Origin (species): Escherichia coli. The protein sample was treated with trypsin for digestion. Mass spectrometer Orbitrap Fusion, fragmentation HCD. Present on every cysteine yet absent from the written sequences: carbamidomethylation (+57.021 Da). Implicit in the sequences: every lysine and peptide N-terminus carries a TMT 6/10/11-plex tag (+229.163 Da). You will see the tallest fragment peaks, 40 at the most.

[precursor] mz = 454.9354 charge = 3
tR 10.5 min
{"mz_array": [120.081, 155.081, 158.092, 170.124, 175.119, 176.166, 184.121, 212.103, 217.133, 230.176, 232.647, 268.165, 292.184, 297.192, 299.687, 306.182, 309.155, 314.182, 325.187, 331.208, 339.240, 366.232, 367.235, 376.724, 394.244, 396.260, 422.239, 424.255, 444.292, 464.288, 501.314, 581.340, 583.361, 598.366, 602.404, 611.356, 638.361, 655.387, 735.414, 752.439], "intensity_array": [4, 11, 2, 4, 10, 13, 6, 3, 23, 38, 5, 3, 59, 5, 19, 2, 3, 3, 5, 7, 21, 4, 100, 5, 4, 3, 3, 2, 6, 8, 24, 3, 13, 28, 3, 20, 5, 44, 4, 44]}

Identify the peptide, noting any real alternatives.
1. HPFPGPGLGVR	0.99

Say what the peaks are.
y7 (655.387) | y8 (752.439) | y6 (598.366) | y5 (501.314) | b3 (611.356) | y6²⁺ (299.687) | internal PG (155.081) | y1 (175.119) | y3 (331.208) | y4 (444.292) | y8²⁺ (376.724) | y7-NH3 (638.361) | internal GPGL (325.187) | b2²⁺ (232.647) | Imm-F (120.081) | y8-NH3 (735.414) | internal PGPG (309.155) | y3-NH3 (314.182) | internal GPG (212.103) | y6-NH3 (581.340) | internal PGL (268.165) | internal PGPGL (422.239) | b3²⁺ (306.182) | y1-NH3 (158.092) | internal PGLGV (424.255)

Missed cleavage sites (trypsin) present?
None present.

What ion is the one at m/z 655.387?
The ion at m/z 655.387 is y7, corresponding to the last 7 residues (GPGLGVR), charge 1+.

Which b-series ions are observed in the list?
b2 and b3.